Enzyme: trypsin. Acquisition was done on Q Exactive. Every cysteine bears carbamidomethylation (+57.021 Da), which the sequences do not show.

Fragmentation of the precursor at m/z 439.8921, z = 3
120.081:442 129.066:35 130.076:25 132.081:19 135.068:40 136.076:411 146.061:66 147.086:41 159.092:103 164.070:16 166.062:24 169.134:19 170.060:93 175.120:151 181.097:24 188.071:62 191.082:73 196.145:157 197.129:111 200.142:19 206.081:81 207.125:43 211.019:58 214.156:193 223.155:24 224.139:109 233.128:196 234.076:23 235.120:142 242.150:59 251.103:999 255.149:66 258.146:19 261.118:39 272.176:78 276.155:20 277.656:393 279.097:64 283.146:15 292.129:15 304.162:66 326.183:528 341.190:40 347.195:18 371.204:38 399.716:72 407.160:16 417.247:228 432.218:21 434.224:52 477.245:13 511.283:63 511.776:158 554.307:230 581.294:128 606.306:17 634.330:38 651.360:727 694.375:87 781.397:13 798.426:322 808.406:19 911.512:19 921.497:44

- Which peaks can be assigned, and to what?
  * 120.081 = F immonium
* 136.076 = Y immonium
* 175.120 = y1
* 207.125 = internal PH-CO
* 214.156 = internal QI-CO
* 235.120 = internal PH
* 242.150 = internal QI
* 251.103 = a2
* 277.656 = y4++
* 279.097 = b2
* 292.129 = internal YQ
* 304.162 = y2
* 326.183 = y5++
* 399.716 = y6++
* 407.160 = b3
* 417.247 = y3
* 477.245 = internal PHIE
* 511.283 = y8-H2O++
* 511.776 = y8-NH3++
* 554.307 = y4
* 634.330 = y5-NH3
* 651.360 = y5
* 781.397 = y6-NH3
* 798.426 = y6
* 911.512 = y7

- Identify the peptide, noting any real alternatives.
  #1 DYQIFPHIER [99%]
Looks chimeric with: WLFSAEK, charge 2, m/z 440.73; its peaks: y2 276.155, y3 347.195, y4 434.224, y5 581.294, y6 694.375